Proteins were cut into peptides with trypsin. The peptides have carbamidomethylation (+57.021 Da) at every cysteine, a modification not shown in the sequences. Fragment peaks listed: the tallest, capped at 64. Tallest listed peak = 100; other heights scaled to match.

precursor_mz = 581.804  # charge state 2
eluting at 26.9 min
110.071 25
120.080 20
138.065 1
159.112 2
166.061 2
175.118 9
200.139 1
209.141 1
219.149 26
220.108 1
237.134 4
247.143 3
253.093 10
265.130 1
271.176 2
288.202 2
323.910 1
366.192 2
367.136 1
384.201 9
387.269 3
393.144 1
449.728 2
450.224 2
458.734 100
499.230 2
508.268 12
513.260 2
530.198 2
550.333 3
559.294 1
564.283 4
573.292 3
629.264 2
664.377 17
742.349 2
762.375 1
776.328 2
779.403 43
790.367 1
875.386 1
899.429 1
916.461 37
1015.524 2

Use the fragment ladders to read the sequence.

Given a precursor m/z of 581.804 and a charge of 2+, the neutral mass equals 1161.593 Da.

The y series is read from the C-terminus and starts from water plus a proton (19.018):
y1 175.118: +156.100 = R
y2 288.202: +113.084 = L/I
y3 387.269: +99.067 = V
y4 550.333: +163.064 = Y
y5 664.377: +114.044 = N
y6 779.403: +115.026 = D
y7 916.461: +137.058 = H
y8 1015.524: +99.063 = V
Taking the last y ion from MH+ leaves 147.08 = F

Reading from the N-terminal end, the b series starts at a proton (1.007):
b2 247.143: +246.136 = tentatively F + V, order unknown
b3 384.201: +137.058 = H
b4 499.230: +115.029 = D
b6 776.328: +277.098 = tentatively N + Y, order unknown
Subtract the last b ion from the whole peptide (MH+, less water): 368.26 = an unread stretch

Answer: the peptide is FVHDNYVIR, with calculated mass 1161.593 Da. The masses do not tell L from I, so that choice is not read from the ladders.

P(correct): 99%
Peak identities: 458.734 y7++, 779.403 y6, 916.461 y7, 219.149 a2, 110.071 H immonium, 120.080 F immonium, 664.377 y5, 508.268 y8++, 253.093 int HD, 384.201 b3, 175.118 y1, 237.134 int VH, 550.333 y4, 247.143 b2, 387.269 y3, 573.292 p-NH3++, 1015.524 y8, 450.224 y7-NH3++, 288.202 y2, 271.176 y2-NH3, 776.328 b6, 366.192 b3-H2O, 499.230 b4, 449.728 y7-H2O++, 530.198 int HDNY, 367.136 int HDN, 209.141 int VH-CO, 762.375 y6-NH3, 899.429 y7-NH3